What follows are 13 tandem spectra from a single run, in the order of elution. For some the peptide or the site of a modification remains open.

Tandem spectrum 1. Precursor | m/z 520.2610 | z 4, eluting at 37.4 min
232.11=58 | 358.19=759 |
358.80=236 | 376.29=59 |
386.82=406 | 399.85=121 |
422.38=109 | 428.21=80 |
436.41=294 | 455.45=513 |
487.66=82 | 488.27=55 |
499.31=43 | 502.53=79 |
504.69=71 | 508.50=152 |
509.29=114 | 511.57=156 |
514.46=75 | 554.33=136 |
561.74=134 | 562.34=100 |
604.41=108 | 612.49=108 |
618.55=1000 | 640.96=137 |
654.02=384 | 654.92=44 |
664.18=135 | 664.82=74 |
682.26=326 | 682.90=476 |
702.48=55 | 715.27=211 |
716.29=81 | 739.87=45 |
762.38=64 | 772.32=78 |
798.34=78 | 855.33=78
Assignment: [+229.1629]-GPP[+15.9949]GPM[+15.9949]GPP[+15.9949]GLAGPP[+15.9949]GESGR
Probability: 0.20
Alternatives: [+229.1629]-GPP[+15.9949]GP[+15.9949]MGPP[+15.9949]GLAGPP[+15.9949]GESGR, probability 0.15
Observed mass: 2077.015 Da
Assigned peaks, taking the likeliest candidate:
618.55 b11 2+
358.19 y7 2+
386.82 y8 2+
654.02 b12 2+
682.26 b13 2+
715.27 y7
640.96 y14 2+
554.33 b4
561.74 b10 2+
399.85 b6 2+
422.38 y9 2+
612.49 y13 2+
716.29 y7 iso1
772.32 y8
798.34 b6
855.33 b7
232.11 y2
488.27 y5-NH3

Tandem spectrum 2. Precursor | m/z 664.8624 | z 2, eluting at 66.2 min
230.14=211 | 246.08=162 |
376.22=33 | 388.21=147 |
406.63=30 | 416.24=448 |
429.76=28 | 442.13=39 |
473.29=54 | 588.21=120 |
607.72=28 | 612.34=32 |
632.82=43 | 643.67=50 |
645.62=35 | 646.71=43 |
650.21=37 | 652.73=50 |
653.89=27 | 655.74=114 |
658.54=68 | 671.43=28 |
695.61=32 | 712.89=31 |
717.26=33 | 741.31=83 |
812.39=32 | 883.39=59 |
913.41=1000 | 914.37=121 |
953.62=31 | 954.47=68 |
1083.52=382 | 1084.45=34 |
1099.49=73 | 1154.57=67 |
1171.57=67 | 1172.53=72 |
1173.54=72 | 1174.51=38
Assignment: [+229.1629]-WPVQ[+0.9840]AAAEAR
Probability: 0.99
Calculated monoisotopic mass: 1327.7087 Da | Intensity explained: 70% | Observed mass: 1327.710 Da
Assigned peaks:
913.41 y9
416.24 b1
1083.52 b8
246.08 y2
388.21 a1
914.37 y9 iso1
588.21 y6
655.74 precursor-H2O 2+
741.31 b4
954.47 b7
1154.57 b9
883.39 b6
1084.45 b8 iso1
717.26 y7
612.34 b3
812.39 b5

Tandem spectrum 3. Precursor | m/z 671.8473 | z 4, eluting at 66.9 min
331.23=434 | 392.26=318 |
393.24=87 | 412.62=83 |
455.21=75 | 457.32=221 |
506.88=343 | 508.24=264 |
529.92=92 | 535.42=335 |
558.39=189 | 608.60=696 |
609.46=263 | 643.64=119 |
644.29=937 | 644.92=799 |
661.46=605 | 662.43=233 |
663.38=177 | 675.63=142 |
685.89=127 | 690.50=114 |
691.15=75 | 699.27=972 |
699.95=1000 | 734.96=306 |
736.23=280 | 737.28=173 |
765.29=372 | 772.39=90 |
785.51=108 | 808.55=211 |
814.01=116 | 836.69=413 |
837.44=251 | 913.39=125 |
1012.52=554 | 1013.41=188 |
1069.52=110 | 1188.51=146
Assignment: no confident match
Observed mass: 2683.360 Da

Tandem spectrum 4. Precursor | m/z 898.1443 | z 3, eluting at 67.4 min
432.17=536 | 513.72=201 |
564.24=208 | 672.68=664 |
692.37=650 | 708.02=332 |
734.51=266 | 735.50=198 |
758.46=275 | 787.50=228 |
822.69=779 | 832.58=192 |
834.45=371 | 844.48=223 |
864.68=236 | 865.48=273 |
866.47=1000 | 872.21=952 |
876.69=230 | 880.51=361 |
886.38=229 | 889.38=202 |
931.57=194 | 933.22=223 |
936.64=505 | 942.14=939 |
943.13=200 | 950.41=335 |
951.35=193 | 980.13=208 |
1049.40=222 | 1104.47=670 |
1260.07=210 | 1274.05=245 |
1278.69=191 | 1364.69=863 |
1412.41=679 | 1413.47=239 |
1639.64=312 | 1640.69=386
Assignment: [+229.1629]-K[+229.1629]AEGVALTN[+0.9840]ATGAVESTSQAGDR
Probability: 0.95
Calculated monoisotopic mass: 2691.4081 Da | Intensity explained: 38% | Observed mass: 2691.411 Da
Assigned peaks:
872.21 b14 2+
822.69 b13 2+
672.68 b9 2+
936.64 b15 2+
950.41 y9
708.02 b10 2+
758.46 b11 2+
734.51 y7
787.50 b3
844.48 b4
1049.40 y10
1260.07 b22 2+
980.13 b16 2+
564.24 b7 2+
951.35 y9 iso1
1278.69 y13

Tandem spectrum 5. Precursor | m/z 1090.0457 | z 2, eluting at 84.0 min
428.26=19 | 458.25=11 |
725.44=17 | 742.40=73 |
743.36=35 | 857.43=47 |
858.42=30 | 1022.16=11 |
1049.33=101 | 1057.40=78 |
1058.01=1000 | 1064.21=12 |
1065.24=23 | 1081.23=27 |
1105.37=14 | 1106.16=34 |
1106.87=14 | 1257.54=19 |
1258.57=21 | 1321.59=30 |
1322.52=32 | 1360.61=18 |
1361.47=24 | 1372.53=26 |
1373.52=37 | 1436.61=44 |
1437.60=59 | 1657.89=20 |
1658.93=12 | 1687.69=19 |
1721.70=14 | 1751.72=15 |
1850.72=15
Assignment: [+229.1629]-VVSGM[+15.9949]VNC[+57.0215]N[+0.9840]DDQGVLLGR
Probability: 0.25
Alternatives: [+229.1629]-VVSGM[+15.9949]VN[+0.9840]C[+57.0215]NDDQGVLLGR, probability 0.20; [+229.1629]-VVSGM[+15.9949]VNC[+57.0215]NDDQGVLLGR via the M+1 peak, probability 0.15; [+229.1629]-VVSGM[+15.9949]VNC[+57.0215]NDDQ[+0.9840]GVLLGR, probability 0.10
Observed mass: 2178.077 Da
Assigned peaks, taking the likeliest candidate:
742.40 y7
1437.60 b11
857.43 y8
743.36 y7 iso1
1322.52 b10
858.42 y8 iso1
1081.23 precursor-H2O 2+
1361.47 y12
428.26 b2
1751.72 y16
1721.70 b14
458.25 y4

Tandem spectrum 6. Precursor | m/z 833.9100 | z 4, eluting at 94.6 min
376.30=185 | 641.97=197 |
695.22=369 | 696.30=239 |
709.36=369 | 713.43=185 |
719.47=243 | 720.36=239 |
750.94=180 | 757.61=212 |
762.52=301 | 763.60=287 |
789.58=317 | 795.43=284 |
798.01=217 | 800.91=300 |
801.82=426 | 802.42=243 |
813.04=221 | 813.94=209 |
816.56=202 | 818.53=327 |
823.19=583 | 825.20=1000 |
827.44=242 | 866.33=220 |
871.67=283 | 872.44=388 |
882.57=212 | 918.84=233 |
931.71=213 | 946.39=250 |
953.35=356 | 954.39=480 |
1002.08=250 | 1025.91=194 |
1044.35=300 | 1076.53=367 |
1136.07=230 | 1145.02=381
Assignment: [+229.1629]-VPFDAATLHTSTAMAAQHGMDDDGTGQK[+229.1629] via the M+1 peak
Probability: 0.65
Alternatives: [+229.1629]-VPFDAATLHTSTAMAAQ[+0.9840]HGMDDDGTGQK[+229.1629], probability 0.15; [+229.1629]-VPFDAATLHTSTAMAAQHGMDDDGTGQ[+0.9840]K[+229.1629], probability 0.05
Observed mass: 3331.611 Da (M+1 peak)
Assigned peaks, taking the likeliest candidate:
872.44 b15 2+
695.22 y11 2+
1044.35 b8
1002.08 y27 3+
719.47 y5
802.42 a6
931.71 y16 2+ or b7
641.97 b10 2+
1025.91 y18 2+
713.43 b19 3+
376.30 y1

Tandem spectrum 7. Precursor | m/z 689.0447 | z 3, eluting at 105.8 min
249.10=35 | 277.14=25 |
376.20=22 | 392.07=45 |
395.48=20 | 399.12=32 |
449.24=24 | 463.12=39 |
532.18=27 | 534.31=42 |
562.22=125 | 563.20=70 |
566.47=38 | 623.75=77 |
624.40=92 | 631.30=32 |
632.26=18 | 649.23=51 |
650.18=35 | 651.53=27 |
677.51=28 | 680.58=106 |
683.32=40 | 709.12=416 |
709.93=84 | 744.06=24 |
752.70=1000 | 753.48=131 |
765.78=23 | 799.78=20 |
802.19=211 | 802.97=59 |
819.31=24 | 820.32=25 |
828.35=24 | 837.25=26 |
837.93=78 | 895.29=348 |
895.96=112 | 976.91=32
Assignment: IYDAVSGIDTQIIYHK[+229.1629]
Probability: 0.99
Calculated monoisotopic mass: 2064.1094 Da | Intensity explained: 69% | Observed mass: 2064.112 Da
Assigned peaks:
752.70 y11 2+
709.12 y10 2+
895.29 y14 2+
802.19 y12 2+
562.22 b5
680.58 y9 2+
623.75 y8 2+
649.23 b6
392.07 b3
463.12 b4
249.10 a2
631.30 b6-H2O
277.14 b2
819.31 b8
376.20 y1

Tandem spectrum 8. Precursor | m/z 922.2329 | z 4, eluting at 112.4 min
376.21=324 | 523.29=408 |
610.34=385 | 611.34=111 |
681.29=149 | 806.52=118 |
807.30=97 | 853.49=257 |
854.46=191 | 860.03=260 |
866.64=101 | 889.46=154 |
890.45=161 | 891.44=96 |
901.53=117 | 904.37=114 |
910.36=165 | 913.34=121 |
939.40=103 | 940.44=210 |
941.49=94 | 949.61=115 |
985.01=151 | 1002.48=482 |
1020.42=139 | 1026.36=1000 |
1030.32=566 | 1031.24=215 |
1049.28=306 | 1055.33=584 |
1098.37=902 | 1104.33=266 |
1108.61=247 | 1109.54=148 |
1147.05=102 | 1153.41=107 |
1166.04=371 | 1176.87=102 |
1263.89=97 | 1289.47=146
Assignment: [+229.1629]-TQTPPVSPAPQPTEERLPSSPVYEDAASFK[+229.1629] via the M+1 peak
Probability: 0.45
Alternatives: [+229.1629]-TQTPPVSPAPQ[+0.9840]PTEERLPSSPVYEDAASFK[+229.1629], probability 0.20; [+229.1629]-TQ[+0.9840]TPPVSPAPQPTEERLPSSPVYEDAASFK[+229.1629], probability 0.10; [+229.1629]-TQTPPVSPAPQPTEER[+0.9840]LPSSPVYEDAASFK[+229.1629], probability 0.10
Observed mass: 3684.902 Da (M+1 peak)
Assigned peaks, taking the likeliest candidate:
1030.32 b17 2+
523.29 y2
610.34 y3
1166.04 b20 2+
376.21 y1
860.03 y21 3+
853.49 b6
1108.61 b9
940.44 b7
681.29 y4
1109.54 b9 iso1
1289.47 y21 2+
611.34 y3 iso1
1176.87 y19 2+
1263.89 b22 2+
941.49 b7 iso1

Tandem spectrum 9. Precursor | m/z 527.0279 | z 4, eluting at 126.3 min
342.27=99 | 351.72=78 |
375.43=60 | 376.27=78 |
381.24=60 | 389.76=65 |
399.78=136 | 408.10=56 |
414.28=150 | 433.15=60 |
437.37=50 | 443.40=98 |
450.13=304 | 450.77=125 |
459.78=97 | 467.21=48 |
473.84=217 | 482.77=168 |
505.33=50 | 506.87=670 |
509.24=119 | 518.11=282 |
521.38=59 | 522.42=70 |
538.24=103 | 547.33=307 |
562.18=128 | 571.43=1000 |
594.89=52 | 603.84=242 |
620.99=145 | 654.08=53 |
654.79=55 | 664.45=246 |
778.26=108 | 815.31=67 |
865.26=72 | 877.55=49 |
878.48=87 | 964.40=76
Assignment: DLRDFMSVELTDGHIK[+229.1629]
Probability: 0.99
Calculated monoisotopic mass: 2104.0826 Da | Intensity explained: 72% | Observed mass: 2104.082 Da
Assigned peaks:
571.43 y8 2+
506.87 y7 2+
547.33 b9 2+
450.13 y6 2+
664.45 y10 2+
603.84 b10 2+
473.84 b8-H2O 2+
482.77 b8 2+
414.28 y9 3+
620.99 y9 2+
399.78 y5 2+
778.26 b6
538.24 b9-H2O 2+
342.27 y4 2+
443.40 y10 3+
376.27 y1
964.40 b8
389.76 b6 2+
433.15 b7 2+
594.89 b10-H2O 2+

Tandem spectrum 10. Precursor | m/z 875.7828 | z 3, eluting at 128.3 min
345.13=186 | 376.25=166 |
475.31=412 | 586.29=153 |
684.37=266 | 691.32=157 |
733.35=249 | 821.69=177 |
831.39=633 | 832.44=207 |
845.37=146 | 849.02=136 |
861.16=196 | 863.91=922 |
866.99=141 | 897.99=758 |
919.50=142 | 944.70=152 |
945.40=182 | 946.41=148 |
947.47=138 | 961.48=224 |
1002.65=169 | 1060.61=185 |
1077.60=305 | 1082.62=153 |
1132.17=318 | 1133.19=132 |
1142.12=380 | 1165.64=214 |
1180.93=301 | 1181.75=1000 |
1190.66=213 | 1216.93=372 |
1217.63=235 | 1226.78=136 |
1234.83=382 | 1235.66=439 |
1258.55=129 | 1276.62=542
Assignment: unknown
Observed mass: 2624.327 Da

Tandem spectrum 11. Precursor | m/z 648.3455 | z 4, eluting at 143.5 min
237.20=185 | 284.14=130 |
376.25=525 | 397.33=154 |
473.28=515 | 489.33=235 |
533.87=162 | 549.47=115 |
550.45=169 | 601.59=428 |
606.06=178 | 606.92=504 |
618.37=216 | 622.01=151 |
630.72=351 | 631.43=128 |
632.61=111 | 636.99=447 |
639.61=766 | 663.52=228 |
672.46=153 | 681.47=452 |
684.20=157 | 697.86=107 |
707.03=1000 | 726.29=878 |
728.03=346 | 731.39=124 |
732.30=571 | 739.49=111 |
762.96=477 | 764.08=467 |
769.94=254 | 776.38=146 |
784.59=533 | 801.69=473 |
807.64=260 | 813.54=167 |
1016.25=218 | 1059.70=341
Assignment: VALIGSPVDLTYTYDHLGDSPK[+229.1629]
Probability: 0.99
Calculated monoisotopic mass: 2589.3529 Da | Intensity explained: 36% | Observed mass: 2589.353 Da
Assigned peaks:
732.30 y5
376.25 y1
473.28 y2
762.96 y11 2+
681.47 y10 2+
1059.70 b20 2+
807.64 y20 3+
769.94 y19 3+
1016.25 b19 2+
237.20 y2 2+
813.54 y12 2+
533.87 b11 2+
684.20 y16 3+
397.33 b4
284.14 b3
549.47 y8 2+

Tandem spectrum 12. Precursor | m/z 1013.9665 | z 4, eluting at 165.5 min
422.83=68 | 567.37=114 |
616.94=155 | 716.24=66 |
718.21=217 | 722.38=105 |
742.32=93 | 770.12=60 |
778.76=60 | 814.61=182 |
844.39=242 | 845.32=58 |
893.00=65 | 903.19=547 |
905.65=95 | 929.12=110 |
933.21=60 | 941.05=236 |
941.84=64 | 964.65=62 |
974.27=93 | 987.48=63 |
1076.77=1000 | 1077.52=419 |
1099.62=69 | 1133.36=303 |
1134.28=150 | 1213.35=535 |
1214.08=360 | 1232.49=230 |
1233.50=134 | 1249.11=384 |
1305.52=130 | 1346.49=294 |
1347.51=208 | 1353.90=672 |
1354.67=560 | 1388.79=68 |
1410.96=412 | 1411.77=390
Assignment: [+229.1629]-GDQDAGAC[+57.0215]EVNPLAC[+57.0215]LPQAAAC[+57.0215]APDLPAFSHGGFSHN[+0.9840]
Probability: 0.45
Alternatives: [+229.1629]-GDQDAGAC[+57.0215]EVNPLAC[+57.0215]LPQAAAC[+57.0215]APDLPAFSHGGFSHN via the M+1 peak, probability 0.35
Observed mass: 4051.837 Da
Assigned peaks, taking the likeliest candidate:
1076.77 y21 2+
1353.90 y26 2+
903.19 y26 3+
1213.35 y23 2+
1410.96 y27 2+
1249.11 y24 2+
1133.36 b9 or y22 2+
1346.49 b11
844.39 b7
941.05 y27 3+
1232.49 b10
1347.51 b11 iso1
814.61 b14 2+
616.94 b10 2+
1233.50 b10 iso1
1305.52 y25 2+
567.37 b9 2+
929.12 y18 2+
722.38 b12 2+
742.32 y14 2+
974.27 y28 3+
716.24 b5
987.48 b8-NH3
964.65 y19 2+
778.76 b13 2+
845.32 b7 iso1

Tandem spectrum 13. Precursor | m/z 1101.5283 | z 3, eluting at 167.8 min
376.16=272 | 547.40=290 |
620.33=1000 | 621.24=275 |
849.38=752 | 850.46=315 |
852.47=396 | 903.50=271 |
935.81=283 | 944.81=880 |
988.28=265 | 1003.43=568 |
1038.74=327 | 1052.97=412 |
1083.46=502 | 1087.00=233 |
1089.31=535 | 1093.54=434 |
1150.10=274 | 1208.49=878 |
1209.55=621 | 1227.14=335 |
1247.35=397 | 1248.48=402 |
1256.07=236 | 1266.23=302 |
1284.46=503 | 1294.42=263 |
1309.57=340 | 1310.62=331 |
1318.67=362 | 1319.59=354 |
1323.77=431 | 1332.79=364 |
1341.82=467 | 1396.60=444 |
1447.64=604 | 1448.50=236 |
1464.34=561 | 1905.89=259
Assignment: [+229.1629]-GDPFQNDPFAEQQTTSTDPFGGDPFK[+229.1629] via the M+1 peak
Probability: 0.85
Calculated monoisotopic mass: 3300.5617 Da | Intensity explained: 67% | Observed mass: 3301.563 Da (M+1 peak)
Assigned peaks:
620.33 y3
1208.49 y9
849.38 y6
1209.55 y9 iso1
1447.64 b11
1003.43 b7
1284.46 b22 2+
1083.46 b8-NH3
1341.82 b23 2+
1396.60 y11
1093.54 y8
852.47 b13 2+
1332.79 b23-H2O 2+
1318.67 b10
1319.59 b10 iso1
1309.57 y10
1227.14 b20 2+
1310.62 y10 iso1
850.46 y6 iso1
547.40 y8 2+
621.24 y3 iso1
1150.10 y19 2+
376.16 y1
988.28 b16-H2O 2+ or b16-NH3 2+
1905.89 b15
1448.50 b11 iso1

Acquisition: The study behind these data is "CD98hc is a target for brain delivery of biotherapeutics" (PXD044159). Source species: Homo sapiens. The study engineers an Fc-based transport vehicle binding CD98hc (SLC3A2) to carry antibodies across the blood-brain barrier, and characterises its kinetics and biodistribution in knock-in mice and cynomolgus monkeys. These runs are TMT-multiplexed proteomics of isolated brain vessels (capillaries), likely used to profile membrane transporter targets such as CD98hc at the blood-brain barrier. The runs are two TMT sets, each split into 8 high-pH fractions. Brain capillaries lysed in DDM buffer, sonicated, reduced/alkylated, TCA-precipitated, LysC/trypsin digested, TMT 10-plex labelled, pooled, high-pH reversed-phase fractionated into 8 fractions; LC-MS2/MS3 on Orbitrap Fusion. Proteins were cut into peptides with trypsin. The fragmentation method was CID, and the measurements were made on Orbitrap Fusion. Expect fragment mass errors of up to 0.5 m/z.